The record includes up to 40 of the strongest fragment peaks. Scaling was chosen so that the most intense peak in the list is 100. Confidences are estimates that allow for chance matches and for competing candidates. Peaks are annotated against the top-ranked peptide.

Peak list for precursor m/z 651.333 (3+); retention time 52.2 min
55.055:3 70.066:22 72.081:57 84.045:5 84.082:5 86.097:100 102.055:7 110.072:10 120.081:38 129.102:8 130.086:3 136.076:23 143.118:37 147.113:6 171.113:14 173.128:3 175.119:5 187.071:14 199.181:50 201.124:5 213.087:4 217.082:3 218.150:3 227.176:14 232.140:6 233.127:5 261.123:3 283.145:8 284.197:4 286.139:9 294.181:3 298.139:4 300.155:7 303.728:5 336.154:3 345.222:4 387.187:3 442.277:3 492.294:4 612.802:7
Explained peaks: y(1) = 175.119, y(2) = 232.140, y(3) = 345.222, y(4) = 492.294, y(10)++ = 612.802, b(2) = 227.176, b(3) = 284.197, a(2) = 199.181, internal LG-CO = 143.118, internal LG = 171.113, internal VT-CO = 173.128, internal GE = 187.071, internal VT = 201.124, internal DP = 213.087, internal TD = 217.082, internal PY-CO = 233.127, internal PY = 261.123, internal GEV = 286.139, internal LGE = 300.155, internal GEVT = 387.187, imm P = 70.066, imm V = 72.081, imm E-H2O = 84.045, imm K-NH3 = 84.082, imm L/I = 86.097, imm E = 102.055, imm F = 120.081, imm Y = 136.076
Candidate: LLGEVTDPYNDDKFLGR - fairly confident, 90%
Elemental formula: C87H134N22O29 | Theoretical neutral mass: 1950.9687 Da | Residues the ladder does not order: E4-D7, P8-K13

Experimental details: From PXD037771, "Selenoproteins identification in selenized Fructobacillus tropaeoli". Origin (species): Fructobacillus tropaeoli. Experimental condition: strain: CRL 2034; material: cell-free extract; medium: MRSf; time: 24 h growth; extract: size-exclusion chromatography selenium peak fraction, trypsin digest. The digesting enzyme was trypsin. The measurements used Q Exactive HF as the mass spectrometer and HCD for fragmentation.